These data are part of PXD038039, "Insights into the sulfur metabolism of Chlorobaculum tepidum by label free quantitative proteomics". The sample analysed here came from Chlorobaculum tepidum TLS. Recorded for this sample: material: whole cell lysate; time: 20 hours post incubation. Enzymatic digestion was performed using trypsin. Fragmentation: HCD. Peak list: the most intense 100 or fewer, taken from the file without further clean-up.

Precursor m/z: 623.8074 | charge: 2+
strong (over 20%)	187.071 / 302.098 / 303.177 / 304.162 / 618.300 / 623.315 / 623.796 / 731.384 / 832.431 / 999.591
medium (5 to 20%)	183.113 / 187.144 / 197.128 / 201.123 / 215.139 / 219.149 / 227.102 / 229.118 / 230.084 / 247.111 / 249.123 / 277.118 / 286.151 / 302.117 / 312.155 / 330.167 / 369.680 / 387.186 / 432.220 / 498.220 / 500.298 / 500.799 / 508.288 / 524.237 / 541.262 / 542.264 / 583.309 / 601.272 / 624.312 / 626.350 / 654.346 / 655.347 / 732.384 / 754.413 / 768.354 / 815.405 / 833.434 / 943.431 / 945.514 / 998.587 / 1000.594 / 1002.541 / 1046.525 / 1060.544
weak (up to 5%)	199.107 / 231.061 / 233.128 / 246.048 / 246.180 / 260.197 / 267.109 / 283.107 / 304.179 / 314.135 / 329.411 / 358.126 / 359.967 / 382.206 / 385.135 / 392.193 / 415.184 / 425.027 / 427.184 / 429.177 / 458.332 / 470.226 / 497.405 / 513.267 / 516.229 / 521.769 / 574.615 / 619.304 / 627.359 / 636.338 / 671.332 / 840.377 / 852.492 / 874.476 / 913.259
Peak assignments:
187.071,b2
187.144,internal-LT-CO
197.128,internal-LT-H2O
201.123,internal-DL-CO
215.139,internal-LT
229.118,internal-DL
231.061,internal-DD
286.151,y2-NH3
302.098,b3
303.177,y2
304.179,y2 isotope
312.155,internal-DLT-H2O
330.167,internal-DLT
387.186,a4
415.184,b4
432.220,y3
498.220,b5-H2O
516.229,b5
521.769,y8-H2O++
601.272,y4-NH3
618.300,y4
619.304,y4 isotope
731.384,y5
732.384,y5 isotope
832.431,y6
833.434,y6 isotope
945.514,y7
1060.544,y8
Suggested sequence: ADDLTIWEQR [99%]
Formula: C54H83N15O19
Monoisotopic mass: 1245.5990 Da
Error: +1.0 ppm
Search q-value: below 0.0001
Taxon: Chlorobaculum tepidum
Neutral mass: 1245.600 Da
Order taken from the database: A1-D2, Q9-R10